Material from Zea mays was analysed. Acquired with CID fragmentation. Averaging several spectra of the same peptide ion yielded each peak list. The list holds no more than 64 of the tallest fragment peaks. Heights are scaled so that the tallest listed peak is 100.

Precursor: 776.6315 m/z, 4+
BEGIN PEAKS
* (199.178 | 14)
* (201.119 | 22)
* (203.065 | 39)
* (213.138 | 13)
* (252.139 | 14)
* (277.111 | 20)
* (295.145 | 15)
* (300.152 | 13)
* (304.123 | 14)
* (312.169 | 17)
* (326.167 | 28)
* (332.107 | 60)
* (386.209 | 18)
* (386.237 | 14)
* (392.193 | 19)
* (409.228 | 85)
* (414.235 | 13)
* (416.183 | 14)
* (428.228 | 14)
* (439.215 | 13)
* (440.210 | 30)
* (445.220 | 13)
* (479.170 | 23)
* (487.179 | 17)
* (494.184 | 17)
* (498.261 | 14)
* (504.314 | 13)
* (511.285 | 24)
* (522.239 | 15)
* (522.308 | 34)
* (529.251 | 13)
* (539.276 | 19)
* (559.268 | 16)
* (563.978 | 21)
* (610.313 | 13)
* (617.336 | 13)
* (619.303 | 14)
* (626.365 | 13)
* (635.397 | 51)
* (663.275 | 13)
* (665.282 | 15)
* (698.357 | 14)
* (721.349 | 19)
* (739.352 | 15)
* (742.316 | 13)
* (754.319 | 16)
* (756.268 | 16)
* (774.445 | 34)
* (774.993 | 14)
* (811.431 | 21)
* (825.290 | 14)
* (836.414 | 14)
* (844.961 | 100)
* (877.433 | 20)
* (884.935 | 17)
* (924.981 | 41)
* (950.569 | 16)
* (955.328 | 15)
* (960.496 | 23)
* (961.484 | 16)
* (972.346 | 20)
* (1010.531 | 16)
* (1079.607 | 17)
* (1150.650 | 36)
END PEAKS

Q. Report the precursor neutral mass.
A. (m/z − 1.00728) × 4 = 3102.497 Da.

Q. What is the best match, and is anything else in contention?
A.
  SDEFYNSELVAC(cam)PLDNVAETTILLPHR, confident, 99%

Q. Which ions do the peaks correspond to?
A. 203.065 [b2], 277.111 [int. EF], 295.145 [y2-17], 300.152 [int. VAE], 312.169 [y2], 326.167 [int. PLD], 332.107 [b3], 392.193 [y3-17], 409.228 [y3], 440.210 [int. PLDN], 445.220 [int. ETTI], 479.170 [b4], 494.184 [int. YNSE], 522.308 [y4], 539.276 [int. PLDNV], 610.313 [int. PLDNVA], 635.397 [y5], 756.268 [b6], 825.290 [b7-18], 844.961 [y15(2+)], 924.981 [y16(2+)], 950.569 [y8], 955.328 [b8-17], 960.496 [y17(2+)], 972.346 [b8], 1079.607 [y9], 1150.650 [y10]

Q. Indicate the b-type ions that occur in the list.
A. b2, b3, b4, b6 and b8.

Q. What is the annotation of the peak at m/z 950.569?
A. Peak at m/z 950.569, assigned y8: the last 8 residues (TTILLPHR), charge 1+.